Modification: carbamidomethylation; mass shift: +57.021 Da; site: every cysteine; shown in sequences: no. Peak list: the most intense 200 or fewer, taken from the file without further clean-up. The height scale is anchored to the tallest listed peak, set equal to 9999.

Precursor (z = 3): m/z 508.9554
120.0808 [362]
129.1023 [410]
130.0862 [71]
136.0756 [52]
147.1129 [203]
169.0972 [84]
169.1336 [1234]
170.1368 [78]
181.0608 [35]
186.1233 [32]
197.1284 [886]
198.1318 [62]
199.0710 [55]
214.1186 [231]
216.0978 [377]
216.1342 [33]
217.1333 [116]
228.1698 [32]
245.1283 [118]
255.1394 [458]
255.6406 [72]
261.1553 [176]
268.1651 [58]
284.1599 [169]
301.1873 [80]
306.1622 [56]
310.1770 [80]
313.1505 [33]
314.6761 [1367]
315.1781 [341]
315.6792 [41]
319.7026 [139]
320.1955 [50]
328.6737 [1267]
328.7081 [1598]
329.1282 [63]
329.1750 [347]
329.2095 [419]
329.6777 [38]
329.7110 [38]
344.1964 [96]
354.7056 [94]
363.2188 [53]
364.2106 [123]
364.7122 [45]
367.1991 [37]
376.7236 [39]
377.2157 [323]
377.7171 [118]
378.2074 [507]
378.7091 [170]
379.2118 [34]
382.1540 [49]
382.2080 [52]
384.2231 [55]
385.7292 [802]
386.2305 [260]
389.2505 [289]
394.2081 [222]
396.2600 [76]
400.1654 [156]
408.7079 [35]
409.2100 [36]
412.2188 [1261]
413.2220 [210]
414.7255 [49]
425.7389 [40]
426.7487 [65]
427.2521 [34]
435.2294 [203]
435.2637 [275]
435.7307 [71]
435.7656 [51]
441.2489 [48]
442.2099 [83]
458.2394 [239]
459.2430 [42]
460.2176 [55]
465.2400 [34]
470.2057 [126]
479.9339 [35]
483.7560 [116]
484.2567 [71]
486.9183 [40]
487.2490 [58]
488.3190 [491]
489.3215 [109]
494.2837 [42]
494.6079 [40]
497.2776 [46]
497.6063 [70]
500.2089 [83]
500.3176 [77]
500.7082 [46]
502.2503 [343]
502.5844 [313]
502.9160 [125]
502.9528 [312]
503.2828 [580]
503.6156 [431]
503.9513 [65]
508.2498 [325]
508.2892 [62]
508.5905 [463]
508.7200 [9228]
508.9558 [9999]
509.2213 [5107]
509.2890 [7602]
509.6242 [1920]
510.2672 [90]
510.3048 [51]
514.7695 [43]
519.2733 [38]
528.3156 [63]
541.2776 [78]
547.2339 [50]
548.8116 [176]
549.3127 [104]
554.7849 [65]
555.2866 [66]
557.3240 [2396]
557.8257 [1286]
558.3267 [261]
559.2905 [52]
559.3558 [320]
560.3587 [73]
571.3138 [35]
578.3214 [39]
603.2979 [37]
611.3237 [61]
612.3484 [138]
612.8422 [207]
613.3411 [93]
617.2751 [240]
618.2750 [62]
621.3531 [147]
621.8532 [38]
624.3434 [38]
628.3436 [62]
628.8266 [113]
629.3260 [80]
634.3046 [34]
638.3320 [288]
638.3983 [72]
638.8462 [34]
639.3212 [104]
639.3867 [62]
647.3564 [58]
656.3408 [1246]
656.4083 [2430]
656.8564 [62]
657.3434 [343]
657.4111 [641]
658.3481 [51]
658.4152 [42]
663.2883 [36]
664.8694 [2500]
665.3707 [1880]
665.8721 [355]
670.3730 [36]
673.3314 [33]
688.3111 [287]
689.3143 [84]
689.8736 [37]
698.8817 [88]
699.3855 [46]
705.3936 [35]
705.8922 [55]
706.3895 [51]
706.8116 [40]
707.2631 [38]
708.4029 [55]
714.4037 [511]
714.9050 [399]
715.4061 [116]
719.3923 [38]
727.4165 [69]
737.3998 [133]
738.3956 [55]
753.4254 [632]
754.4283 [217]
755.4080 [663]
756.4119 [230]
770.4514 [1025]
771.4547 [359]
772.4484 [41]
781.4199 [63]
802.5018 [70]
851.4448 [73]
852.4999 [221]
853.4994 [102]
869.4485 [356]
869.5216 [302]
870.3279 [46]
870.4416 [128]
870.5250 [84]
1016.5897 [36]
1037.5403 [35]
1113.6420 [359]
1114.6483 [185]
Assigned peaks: 120.0808: imm F, 129.1023: y1-H2O, 130.0862: y1-NH3, 147.1129: y1, 169.0972: int(PA), 169.1336: a2, 170.1368: a2 isotope, 186.1233: int(VN-CO), 197.1284: b2, 198.1318: b2 isotope, 214.1186: int(VN), 216.0978: int(SQ), 217.1333: int(PF-CO), 228.1698: int(VK), 245.1283: int(PF), 261.1553: y2, 268.1651: int(PAV), 284.1599: b3, 313.1505: int(SQP), 320.1955: y6-NH3++, 328.7081: y6++, 329.2095: y6++ isotope, 329.7110: y6++ 2nd isotope, 344.1964: int(PFV), 377.2157: y7-NH3++, 377.7171: y7-NH3++ isotope, 382.2080: int(VNPA), 384.2231: a4, 385.7292: y7++, 386.2305: y7++ isotope, 389.2505: y3, 394.2081: b4-H2O, 396.2600: int(PAVK), 412.2188: b4, 413.2220: b4 isotope, 426.7487: y8-NH3++, 427.2521: y8-NH3++ isotope, 435.2637: y8++, 435.7656: y8++ isotope, 458.2394: int(PFVN), 459.2430: int(PFVN) isotope, 460.2176: int(SQPF), 488.3190: y4, 489.3215: y4 isotope, 502.9528: precursor-H2O+++, 503.2828: precursor-NH3+++, 503.6156: precursor-NH3+++ isotope, 503.9513: precursor-NH3+++ 2nd isotope, 508.9558: precursor+++, 509.2890: precursor+++ isotope, 509.6242: precursor+++ 2nd isotope, 510.3048: int(PAVKN), 548.8116: y10-NH3++, 549.3127: y10-NH3++ isotope, 557.3240: y10++, 557.8257: y10++ isotope, 558.3267: y10++ 2nd isotope, 559.3558: y5, 560.3587: y5 isotope, 612.8422: y11-NH3++, 613.3411: y11-NH3++ isotope, 621.3531: y11++, 621.8532: y11++ isotope, 624.3434: b12-NH3++, 628.3436: a6, 638.3320: b6-H2O, 639.3867: y6-NH3, 656.3408: b6, 656.4083: y6, 657.3434: b6 isotope, 657.4111: y6 isotope, 658.3481: b6 2nd isotope, 658.4152: y6 2nd isotope, 664.8694: y12++, 665.3707: y12++ isotope, 665.8721: y12++ 2nd isotope, 689.8736: b13++, 705.3936: y13-H2O++, 705.8922: y13-NH3++, 706.3895: y13-NH3++ isotope, 714.4037: y13++, 714.9050: y13++ isotope, 715.4061: y13++ 2nd isotope, 727.4165: a7, 737.3998: b7-H2O, 753.4254: y7-NH3, 754.4283: y7-NH3 isotope, 755.4080: b7, 756.4119: b7 isotope, 770.4514: y7, 771.4547: y7 isotope, 851.4448: b8-H2O, 852.4999: y8-NH3, 853.4994: y8-NH3 isotope, 869.4485: b8, 869.5216: y8, 870.5250: y8 isotope, 1016.5897: y9, 1037.5403: b10, 1113.6420: y10, 1114.6483: y10 isotope
Peptide call: PVSQPFVNPAVKNK 99%
Modified residues: none
Elemental formula: C70H113N19O19
Calculated monoisotopic mass: 1523.8460 Da
Share of listed intensity explained: 67%
Precursor neutral mass: 1523.844 Da
Stretches of unproven order: none

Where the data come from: Recorded for this sample: run type: standard. MS2 fragmentation method: HCD. Origin: chemical peptide synthesis.